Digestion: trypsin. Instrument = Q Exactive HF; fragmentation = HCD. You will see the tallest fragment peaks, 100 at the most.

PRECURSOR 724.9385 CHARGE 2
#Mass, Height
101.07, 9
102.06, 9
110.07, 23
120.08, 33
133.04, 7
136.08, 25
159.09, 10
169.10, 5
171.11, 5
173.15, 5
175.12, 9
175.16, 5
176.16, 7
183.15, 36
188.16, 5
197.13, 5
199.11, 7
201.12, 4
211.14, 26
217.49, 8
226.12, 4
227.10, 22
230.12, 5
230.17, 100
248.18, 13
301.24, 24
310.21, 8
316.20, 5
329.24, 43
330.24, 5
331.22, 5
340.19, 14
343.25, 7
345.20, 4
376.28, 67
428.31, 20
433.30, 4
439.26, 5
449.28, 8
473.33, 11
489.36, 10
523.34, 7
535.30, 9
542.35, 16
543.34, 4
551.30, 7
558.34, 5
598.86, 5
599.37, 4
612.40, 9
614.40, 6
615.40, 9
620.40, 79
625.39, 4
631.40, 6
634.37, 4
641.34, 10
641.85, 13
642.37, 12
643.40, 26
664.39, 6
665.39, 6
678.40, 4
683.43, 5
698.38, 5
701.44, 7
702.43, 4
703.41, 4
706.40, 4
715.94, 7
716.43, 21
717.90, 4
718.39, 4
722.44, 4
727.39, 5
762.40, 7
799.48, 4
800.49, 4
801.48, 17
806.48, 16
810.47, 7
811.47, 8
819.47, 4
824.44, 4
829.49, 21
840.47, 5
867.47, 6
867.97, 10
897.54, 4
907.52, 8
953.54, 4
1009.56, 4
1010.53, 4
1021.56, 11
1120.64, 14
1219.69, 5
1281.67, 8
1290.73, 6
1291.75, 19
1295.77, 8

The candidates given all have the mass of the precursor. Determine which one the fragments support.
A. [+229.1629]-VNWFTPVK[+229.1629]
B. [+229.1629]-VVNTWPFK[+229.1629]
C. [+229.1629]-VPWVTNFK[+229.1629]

Choose B, [+229.1629]-VVNTWPFK[+229.1629]. A count of matched b and y ions gives 3 for A, 12 for B and 4 for C.

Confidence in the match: 99%
Annotation: 376.28 (y1), 523.34 (y2), 620.40 (y3), 806.48 (y4), 907.52 (y5), 1021.56 (y6), 1120.64 (y7), 329.24 (b1), 428.31 (b2), 542.35 (b3), 643.40 (b4), 829.49 (b5), 625.39 (b4-H2O), 811.47 (b5-H2O), 301.24 (a1), 615.40 (a4), 801.48 (a5), 715.94 (prec-H2O^2), 716.43 (prec-NH3^2), 120.08 (immonium F), 159.09 (immonium W), 230.17 (tag ion)